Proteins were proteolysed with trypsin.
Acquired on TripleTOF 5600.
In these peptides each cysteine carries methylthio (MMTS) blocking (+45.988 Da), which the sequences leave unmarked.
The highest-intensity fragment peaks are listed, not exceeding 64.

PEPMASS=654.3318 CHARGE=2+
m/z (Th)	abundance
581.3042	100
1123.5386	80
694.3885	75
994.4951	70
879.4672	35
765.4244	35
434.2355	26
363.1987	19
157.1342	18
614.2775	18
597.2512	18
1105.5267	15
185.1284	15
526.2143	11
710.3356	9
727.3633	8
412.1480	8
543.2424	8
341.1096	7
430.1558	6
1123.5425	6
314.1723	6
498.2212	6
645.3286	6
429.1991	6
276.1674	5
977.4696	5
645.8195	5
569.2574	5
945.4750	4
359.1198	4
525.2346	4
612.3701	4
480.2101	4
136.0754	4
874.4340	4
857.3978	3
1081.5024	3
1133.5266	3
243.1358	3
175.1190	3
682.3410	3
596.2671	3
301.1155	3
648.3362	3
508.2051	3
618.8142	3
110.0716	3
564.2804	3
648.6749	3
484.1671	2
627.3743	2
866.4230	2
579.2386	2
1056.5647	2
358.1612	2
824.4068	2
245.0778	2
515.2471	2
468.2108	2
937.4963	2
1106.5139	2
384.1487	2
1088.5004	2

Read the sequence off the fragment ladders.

Since the precursor at m/z 654.3318 has charge 2+, its neutral mass is 1306.649 Da.

The y series goes from the C-terminus, and its starting value is water plus a proton (19.018):
y1 175.1190: +156.1012 = R
y2 276.1674: +101.0484 = T
y3 363.1987: +87.0313 = S
y4 434.2355: +71.0368 = A
y5 581.3042: +147.0687 = F
y6 694.3885: +113.0843 = L/I
y7 765.4244: +71.0359 = A
y8 879.4672: +114.0428 = N
y9 994.4951: +115.0279 = D
y10 1123.5386: +129.0435 = E
What remains between the final y ion and the whole peptide (MH+)? 184.12 = possibly A + L/I

Stepping through the b ions from the N-terminus, beginning from a proton (1.007):
b2 185.1284: +184.1211 = possibly A + L/I
b3 314.1723: +129.0439 = E
b4 429.1991: +115.0268 = D
b5 543.2424: +114.0433 = N
b6 614.2775: +71.0351 = A
b7 727.3633: +113.0858 = L/I
b8 874.4340: +147.0707 = F
b9 945.4750: +71.0410 = A
Interval from the last b ion to the full peptide (MH+ less H2O): 344.17 = an unresolved gap

Combined: {184.1211}EDNALFASTR. These steps give only the mass of each gap. Leu and Ile weigh the same, so both are written L.

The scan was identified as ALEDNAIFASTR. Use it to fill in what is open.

184.1211: AL, 184.121 by calculation
Calculated mass 1306.652 Da; observed 1306.649 Da.

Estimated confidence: confident
Labelled peaks: 157.1342 [a2]; 175.1190 [y1]; 185.1284 [b2]; 243.1358 [internal LE]; 245.0778 [internal ED]; 276.1674 [y2]; 301.1155 [internal DNA]; 314.1723 [b3]; 341.1096 [internal EDN-H2O]; 358.1612 [internal LED]; 359.1198 [internal EDN]; 363.1987 [y3]; 429.1991 [b4]; 430.1558 [internal EDNA]; 434.2355 [y4]; 515.2471 [a5]; 525.2346 [b5-H2O]; 526.2143 [b5-NH3]; 543.2424 [b5]; 564.2804 [y5-NH3]; 581.3042 [y5]; 596.2671 [b6-H2O]; 597.2512 [b6-NH3]; 614.2775 [b6]; 618.8142 [y11²⁺]; 645.3286 [prec-H2O²⁺]; 645.8195 [prec-NH3²⁺]; 694.3885 [y6]; 710.3356 [b7-NH3]; 727.3633 [b7]; 765.4244 [y7]; 857.3978 [b8-NH3]; 874.4340 [b8]; 879.4672 [y8]; 945.4750 [b9]; 977.4696 [y9-NH3]; 994.4951 [y9]; 1105.5267 [y10-H2O]; 1106.5139 [y10-NH3]; 1123.5386 [y10]